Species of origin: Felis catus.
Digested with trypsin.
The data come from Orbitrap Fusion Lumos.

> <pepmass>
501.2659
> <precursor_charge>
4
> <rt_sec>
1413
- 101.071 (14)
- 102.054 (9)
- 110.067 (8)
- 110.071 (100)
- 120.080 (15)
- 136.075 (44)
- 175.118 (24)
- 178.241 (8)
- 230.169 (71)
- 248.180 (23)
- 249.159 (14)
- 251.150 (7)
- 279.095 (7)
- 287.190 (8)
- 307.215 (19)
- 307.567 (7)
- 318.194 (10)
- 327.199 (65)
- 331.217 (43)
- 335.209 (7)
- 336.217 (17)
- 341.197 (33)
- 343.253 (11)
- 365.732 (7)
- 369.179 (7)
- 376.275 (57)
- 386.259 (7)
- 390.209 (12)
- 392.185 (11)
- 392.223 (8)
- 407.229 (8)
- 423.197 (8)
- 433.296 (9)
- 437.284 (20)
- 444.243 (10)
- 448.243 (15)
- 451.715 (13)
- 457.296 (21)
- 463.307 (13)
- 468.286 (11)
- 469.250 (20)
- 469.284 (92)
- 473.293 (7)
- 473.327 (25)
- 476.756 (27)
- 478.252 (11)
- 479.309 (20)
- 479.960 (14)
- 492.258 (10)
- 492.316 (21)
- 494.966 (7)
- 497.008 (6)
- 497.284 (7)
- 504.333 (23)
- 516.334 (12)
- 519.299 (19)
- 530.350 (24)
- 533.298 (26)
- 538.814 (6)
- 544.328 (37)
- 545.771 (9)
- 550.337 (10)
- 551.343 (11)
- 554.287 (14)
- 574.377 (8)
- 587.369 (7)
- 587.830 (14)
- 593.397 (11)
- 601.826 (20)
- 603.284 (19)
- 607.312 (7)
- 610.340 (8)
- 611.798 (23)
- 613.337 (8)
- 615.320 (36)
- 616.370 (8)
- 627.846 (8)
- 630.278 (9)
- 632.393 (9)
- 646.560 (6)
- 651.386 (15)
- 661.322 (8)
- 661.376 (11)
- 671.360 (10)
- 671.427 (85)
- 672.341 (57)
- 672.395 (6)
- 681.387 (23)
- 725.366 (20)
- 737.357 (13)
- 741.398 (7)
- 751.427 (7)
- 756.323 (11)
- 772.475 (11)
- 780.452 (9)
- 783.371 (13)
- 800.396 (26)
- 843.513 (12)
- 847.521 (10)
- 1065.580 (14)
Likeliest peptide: (tmt)-LNSHVN(deam)GLHQGPQTNR
Probability: 99%
Modifications: a TMT 6/10/11-plex tag on the N-terminus and deamidation on N6
Chemical formula: C81[13C]4H137N28[15N]O27
Calculated mass: 2001.0343 Da
Precursor error: +0.1 ppm
Explained intensity: 38%
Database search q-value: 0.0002
Protein match: Glucose-6-phosphate 1-dehydrogenase (G6PD, A0ABI7VT67)
Location: 161-176
Protein's organism: Felis catus
Observed mass: 2001.034 Da
Order not shown by the fragments: P12-Q13, T14-N15
Ions assigned:
* 175.118 = y1
* 390.209 = y3
* 615.320 = y5
* 672.341 = y6
* 800.396 = y7
* 554.287 = y10(2+)
* 611.798 = y11(2+)
* 343.253 = b1
* 457.296 = b2
* 544.328 = b3
* 681.387 = b4
* 341.197 = b4(2+)
* 780.452 = b5
* 448.243 = b6(2+)
* 476.756 = b7(2+)
* 1065.580 = b8
* 533.298 = b8(2+)
* 601.826 = b9(2+)
* 444.243 = b10(3+)
* 783.371 = y7-NH3
* 545.771 = y10-NH3(2+)
* 603.284 = y11-NH3(2+)
* 516.334 = a3
* 497.008 = parent-NH3(4+)
* 423.197 = N(deam)GLH internal
* 101.071 = immonium Q
* 110.071 = immonium H
* 230.169 = whole tag